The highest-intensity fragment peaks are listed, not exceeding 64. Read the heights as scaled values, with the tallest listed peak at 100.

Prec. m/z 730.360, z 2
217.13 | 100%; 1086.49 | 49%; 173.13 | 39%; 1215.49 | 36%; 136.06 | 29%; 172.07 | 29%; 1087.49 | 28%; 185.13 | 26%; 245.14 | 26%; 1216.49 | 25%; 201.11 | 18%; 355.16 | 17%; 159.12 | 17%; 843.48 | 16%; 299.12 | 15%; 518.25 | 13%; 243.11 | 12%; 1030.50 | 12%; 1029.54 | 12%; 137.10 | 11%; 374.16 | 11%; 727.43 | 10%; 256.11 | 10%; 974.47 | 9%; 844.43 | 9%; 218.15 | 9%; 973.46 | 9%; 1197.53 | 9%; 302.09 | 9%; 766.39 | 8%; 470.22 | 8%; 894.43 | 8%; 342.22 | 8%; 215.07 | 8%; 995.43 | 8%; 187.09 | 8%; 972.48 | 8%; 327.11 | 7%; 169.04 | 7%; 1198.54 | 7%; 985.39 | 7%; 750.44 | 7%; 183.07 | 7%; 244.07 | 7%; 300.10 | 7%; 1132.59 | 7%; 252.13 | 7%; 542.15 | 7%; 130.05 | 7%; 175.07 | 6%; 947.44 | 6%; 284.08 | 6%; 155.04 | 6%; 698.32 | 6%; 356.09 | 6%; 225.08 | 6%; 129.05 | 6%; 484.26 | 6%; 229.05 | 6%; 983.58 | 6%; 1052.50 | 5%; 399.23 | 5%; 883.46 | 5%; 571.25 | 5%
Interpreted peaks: 217.13 is a2, 1086.49 is y10, 1215.49 is y11, 136.06 is Imm-Y, 185.13 is y1, 245.14 is b2, 1216.49 is y11 M+1, 355.16 is y3, 843.48 is y7, 518.25 is y4, 1029.54 is y9, 374.16 is b3, 256.11 is y2, 844.43 is y7 M+1, 1197.53 is y11-H2O, 470.22 is b5-H2O, 972.48 is y8
Putative IDs:
1. MLEGGEDPLYVAR(+10) (very strong, 99%)
Mods: a heavy SILAC label on R13
Chemical formula: C57[13C]6H100N12[15N]4O21S
Monoisotopic mass: 1458.7052 Da
Share of listed intensity explained: 48%
Bond coverage: 9 of 12
From protein: ATPase WRNIP1 (WRNIP1, Q96S55)
Residues: 525-537
Precursor neutral mass: 1458.705 Da
Order taken from the database: M1-L2, D7-L9

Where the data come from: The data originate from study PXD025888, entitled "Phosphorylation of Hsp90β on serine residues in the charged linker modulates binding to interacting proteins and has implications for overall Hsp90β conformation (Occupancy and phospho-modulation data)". The sample under study is from Homo sapiens. The instrument in this experiment was Orbitrap Fusion. Fragment m/z values are accurate only to about 0.5.